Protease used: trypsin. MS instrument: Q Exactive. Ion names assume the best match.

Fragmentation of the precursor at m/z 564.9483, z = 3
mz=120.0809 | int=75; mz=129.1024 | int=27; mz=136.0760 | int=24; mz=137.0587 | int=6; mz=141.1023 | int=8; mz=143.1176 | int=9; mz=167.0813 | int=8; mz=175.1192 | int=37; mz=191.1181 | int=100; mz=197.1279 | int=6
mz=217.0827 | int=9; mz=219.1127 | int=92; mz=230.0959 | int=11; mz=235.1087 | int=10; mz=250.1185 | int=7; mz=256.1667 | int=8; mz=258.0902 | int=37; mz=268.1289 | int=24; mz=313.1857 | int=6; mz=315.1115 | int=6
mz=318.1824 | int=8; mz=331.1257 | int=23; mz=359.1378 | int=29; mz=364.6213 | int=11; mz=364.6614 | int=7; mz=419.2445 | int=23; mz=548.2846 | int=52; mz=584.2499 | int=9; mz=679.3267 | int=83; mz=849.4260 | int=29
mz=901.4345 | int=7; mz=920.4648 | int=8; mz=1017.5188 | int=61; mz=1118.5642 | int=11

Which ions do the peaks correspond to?
175.1192 (y1 +R), 419.2445 (y3 +ML), 548.2846 (y4 +E), 679.3267 (y5 +M), 849.4260 (y7 +GI), 920.4648 (y8 +A), 1017.5188 (y9 +P), 1118.5642 (y10 +T), 219.1127 (b2 +AF), 318.1824 (b3 +V), 901.4345 (b9), 191.1181 (a2), 197.1279 (internal-VP), 230.0959 (internal-PC(cam)-28), 258.0902 (internal-PC(cam)), 359.1378 (internal-PC(cam)T), 584.2499 (internal-PC(cam)TPAG), 120.0809 (immonium F)

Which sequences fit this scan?
1) AFVPC(cam)TPAGIMEMLR | near certain, 99%

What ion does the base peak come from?
Identity of m/z 191.1181: a2 - the first 2 residues (AF), charge 1+, minus CO.

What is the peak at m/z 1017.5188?
m/z 1017.5188 is assigned as y9, that is, the last 9 residues (PAGIMEMLR), charge 1+.